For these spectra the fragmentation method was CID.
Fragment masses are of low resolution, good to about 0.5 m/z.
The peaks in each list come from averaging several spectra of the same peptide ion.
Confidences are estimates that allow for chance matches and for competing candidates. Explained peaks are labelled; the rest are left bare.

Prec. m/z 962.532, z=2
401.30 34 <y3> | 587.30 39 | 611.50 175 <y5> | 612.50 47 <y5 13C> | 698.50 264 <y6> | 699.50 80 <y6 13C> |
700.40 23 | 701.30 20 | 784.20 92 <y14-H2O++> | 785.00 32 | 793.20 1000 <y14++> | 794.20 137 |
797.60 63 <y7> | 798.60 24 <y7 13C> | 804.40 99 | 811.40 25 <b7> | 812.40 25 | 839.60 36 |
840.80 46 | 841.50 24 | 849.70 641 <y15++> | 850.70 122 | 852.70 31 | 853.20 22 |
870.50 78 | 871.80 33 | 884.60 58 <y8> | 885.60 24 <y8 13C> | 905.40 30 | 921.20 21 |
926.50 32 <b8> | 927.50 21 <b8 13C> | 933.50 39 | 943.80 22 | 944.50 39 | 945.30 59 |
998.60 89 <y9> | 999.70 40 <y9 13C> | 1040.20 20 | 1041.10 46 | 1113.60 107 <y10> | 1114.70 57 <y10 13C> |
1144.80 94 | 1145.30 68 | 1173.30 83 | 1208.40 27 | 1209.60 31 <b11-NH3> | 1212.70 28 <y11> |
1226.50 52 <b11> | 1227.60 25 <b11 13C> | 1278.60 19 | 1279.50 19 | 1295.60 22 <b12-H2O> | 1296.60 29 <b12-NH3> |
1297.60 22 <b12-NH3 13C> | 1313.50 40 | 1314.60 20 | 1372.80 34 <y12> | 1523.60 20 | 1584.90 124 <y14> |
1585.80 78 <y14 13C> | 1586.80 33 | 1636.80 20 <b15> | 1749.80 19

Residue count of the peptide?
Peptide length = 17 residues.

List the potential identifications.
LILPDC[+57.0215]VDNSVSPIILR - 99%

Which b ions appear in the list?
b7, b8, b11 and b15.

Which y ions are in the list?
y3, y5, y6, y7, y8, y9, y10, y11, y12, y14 and y15.

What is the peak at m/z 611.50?
Ion: y5. m/z: 611.50. Corresponds to the last 5 residues (PIILR), charge 1+.

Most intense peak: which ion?
It is y14++ at m/z 793.20: the last 14 residues (PDCVDNSVSPIILR), charge 2+.